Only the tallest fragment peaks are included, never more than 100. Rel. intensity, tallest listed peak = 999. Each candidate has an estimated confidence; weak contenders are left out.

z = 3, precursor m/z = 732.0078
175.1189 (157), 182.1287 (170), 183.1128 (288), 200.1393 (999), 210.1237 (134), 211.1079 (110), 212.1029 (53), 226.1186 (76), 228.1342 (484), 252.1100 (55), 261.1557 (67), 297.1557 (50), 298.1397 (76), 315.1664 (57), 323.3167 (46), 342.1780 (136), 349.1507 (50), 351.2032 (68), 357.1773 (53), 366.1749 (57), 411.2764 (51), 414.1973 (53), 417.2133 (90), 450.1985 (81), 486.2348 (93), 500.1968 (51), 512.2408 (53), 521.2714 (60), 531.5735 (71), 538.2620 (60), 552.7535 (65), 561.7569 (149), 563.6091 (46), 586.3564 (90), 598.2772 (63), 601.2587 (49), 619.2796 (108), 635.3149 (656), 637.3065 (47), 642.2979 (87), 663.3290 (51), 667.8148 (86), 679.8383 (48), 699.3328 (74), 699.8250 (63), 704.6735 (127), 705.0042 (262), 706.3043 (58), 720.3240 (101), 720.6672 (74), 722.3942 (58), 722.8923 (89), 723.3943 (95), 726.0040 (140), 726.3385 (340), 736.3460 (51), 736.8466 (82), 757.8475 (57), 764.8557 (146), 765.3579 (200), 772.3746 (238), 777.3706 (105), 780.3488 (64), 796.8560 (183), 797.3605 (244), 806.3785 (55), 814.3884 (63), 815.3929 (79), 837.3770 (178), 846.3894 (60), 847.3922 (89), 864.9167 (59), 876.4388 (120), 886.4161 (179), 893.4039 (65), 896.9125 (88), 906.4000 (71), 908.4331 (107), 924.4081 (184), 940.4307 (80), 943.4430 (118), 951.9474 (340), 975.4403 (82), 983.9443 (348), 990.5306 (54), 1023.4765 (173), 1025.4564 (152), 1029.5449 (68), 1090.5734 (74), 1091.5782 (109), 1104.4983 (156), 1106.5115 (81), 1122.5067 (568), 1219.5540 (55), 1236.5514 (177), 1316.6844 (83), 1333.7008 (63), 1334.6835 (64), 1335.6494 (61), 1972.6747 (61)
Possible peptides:
- QVSSTVGHDLM[Oxidation]HNHPYAER	99%
Formula: C92H140N30O31S | Calculated mass: 2193.0021 Da | Precursor error: -0.3 ppm | Matched intensity: 51% | Bonds covered: 12 of 18 | Protein: GHMP kinase (Fjoh_1389, A5FK40) | Residues: 226-244 | Organism: Flavobacterium johnsoniae | Residues the ladder does not order: Q1-V2, G7-D9, L10-M11, Y16-E18
Assigned peaks:
* 175.1189 = y1
* 200.1393 = a2
* 210.1237 = b2-H2O
* 211.1079 = b2-NH3
* 228.1342 = b2
* 252.1100 = int HN
* 297.1557 = b3-H2O
* 298.1397 = b3-NH3
* 315.1664 = b3
* 366.1749 = int HDL
* 512.2408 = y8(2+)
* 538.2620 = y4
* 635.3149 = y5
* 642.2979 = y10(2+)
* 726.0040 = prec-H2O(3+)
* 726.3385 = prec-NH3(3+)
* 764.8557 = y13-CH4SO(2+)
* 765.3579 = y13-CH4SO(2+) M+1
* 772.3746 = y6
* 780.3488 = b14(2+)
* 796.8560 = y13(2+)
* 797.3605 = y13(2+) M+1
* 814.3884 = y14-CH4SO(2+)
* 837.3770 = y14-H2O(2+)
* 846.3894 = y14(2+)
* 864.9167 = y15-CH4SO(2+)
* 886.4161 = y7
* 893.4039 = b9-H2O
* 896.9125 = y15(2+)
* 908.4331 = y16-CH4SO(2+)
* 940.4307 = y16(2+)
* 951.9474 = y17-CH4SO(2+)
* 975.4403 = y17-NH3(2+)
* 983.9443 = y17(2+)
* 1023.4765 = y8
* 1106.5115 = y9-CH4SO
Further peaks fit a co-eluting peptide: KGSVTIVNTETANK, 2+, precursor 731.40. Ions: y2 261.1557, b6 586.3564, y6 663.3290, y7 777.3706, y8 876.4388, y10 1090.5734, y13 1333.7008

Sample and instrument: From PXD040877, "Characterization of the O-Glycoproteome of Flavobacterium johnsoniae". Biological source: Flavobacterium johnsoniae UW101. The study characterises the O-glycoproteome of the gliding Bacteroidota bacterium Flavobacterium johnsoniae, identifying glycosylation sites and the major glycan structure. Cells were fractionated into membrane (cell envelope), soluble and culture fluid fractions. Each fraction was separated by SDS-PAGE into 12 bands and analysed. Conditions of this sample: strain: UW101; extract: SDS-PAGE gel bands, trypsin digest. Proteins were cut into peptides with trypsin. The spectra were recorded on Orbitrap Fusion Lumos.